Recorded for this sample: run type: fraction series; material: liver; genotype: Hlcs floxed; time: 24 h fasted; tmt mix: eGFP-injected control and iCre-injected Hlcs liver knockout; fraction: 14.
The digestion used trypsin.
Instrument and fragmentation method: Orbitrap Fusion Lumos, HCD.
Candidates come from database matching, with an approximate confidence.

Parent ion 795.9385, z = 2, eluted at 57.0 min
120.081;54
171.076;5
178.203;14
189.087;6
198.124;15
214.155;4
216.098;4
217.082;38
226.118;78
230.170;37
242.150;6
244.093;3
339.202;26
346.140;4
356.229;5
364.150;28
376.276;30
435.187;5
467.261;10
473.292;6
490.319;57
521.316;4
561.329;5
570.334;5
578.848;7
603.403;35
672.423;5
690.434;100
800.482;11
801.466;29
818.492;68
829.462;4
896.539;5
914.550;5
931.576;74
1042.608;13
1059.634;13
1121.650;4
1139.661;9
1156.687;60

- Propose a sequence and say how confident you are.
  TDFAPQLQSLNK[TMT6plex]
How sure: very strong, 99%

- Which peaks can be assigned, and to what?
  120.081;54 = imm(F)
171.076;5 = none
178.203;14 = none
189.087;6 = a2
198.124;15 = int(PQ-CO)
214.155;4 = int(QL-CO)
216.098;4 = int(QS)
217.082;38 = b2
226.118;78 = int(PQ)
230.170;37 = whole tag
242.150;6 = int(QL)
244.093;3 = none
339.202;26 = int(PQL)
346.140;4 = b3-H2O
356.229;5 = none
364.150;28 = b3
376.276;30 = y1
435.187;5 = b4
467.261;10 = int(PQLQ)
473.292;6 = y2-NH3
490.319;57 = y2
521.316;4 = y7-H2O^2
561.329;5 = none
570.334;5 = y8-NH3^2
578.848;7 = y8^2
603.403;35 = y3
672.423;5 = y4-H2O
690.434;100 = y4
800.482;11 = y5-H2O
801.466;29 = y5-NH3
818.492;68 = y5
829.462;4 = none
896.539;5 = none
914.550;5 = y6-NH3
931.576;74 = y6
1042.608;13 = y7-NH3
1059.634;13 = y7
1121.650;4 = none
1139.661;9 = y8-NH3
1156.687;60 = y8

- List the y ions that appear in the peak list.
  y1, y2, y3, y4, y5, y6, y7 and y8.

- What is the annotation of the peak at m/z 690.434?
  That's y4 at m/z 690.434, in other words the last 4 residues (SLNK), charge 1+.